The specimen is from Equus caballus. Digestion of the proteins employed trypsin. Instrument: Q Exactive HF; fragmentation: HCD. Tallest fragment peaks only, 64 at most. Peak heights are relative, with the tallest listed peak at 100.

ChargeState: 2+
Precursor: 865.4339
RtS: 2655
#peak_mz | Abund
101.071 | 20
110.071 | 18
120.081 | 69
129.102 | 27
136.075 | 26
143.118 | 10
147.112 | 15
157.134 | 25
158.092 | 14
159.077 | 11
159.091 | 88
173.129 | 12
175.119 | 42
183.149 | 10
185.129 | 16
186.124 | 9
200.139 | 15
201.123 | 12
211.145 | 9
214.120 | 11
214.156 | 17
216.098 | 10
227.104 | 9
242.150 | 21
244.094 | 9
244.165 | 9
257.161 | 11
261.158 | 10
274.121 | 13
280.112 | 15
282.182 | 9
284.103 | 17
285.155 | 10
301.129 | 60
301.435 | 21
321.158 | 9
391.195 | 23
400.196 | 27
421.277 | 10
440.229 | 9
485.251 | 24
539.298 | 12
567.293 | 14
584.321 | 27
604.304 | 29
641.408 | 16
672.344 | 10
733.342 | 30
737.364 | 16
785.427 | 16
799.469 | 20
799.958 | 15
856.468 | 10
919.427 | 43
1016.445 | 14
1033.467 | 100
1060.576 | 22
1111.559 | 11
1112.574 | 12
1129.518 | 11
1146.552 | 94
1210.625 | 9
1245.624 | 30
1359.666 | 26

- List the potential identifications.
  {"AIWNVINWENVSER": "confident"}

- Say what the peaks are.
  157.134 a(2) | 158.092 y(1)-NH3 | 159.091 immonium W | 175.119 y(1) | 185.129 b(2) | 186.124 internal NV-CO | 214.120 internal NV | 216.098 internal EN-CO | 244.094 internal EN | 301.129 internal WN | 391.195 y(3) | 400.196 internal WNV | 485.251 b(4) | 567.293 b(5)-NH3 | 584.321 b(5) | 604.304 y(5) | 733.342 y(6) | 919.427 y(7) | 1016.445 y(8)-NH3 | 1033.467 y(8) | 1129.518 y(9)-NH3 | 1146.552 y(9) | 1245.624 y(10) | 1359.666 y(11)

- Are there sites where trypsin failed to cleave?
  It has none.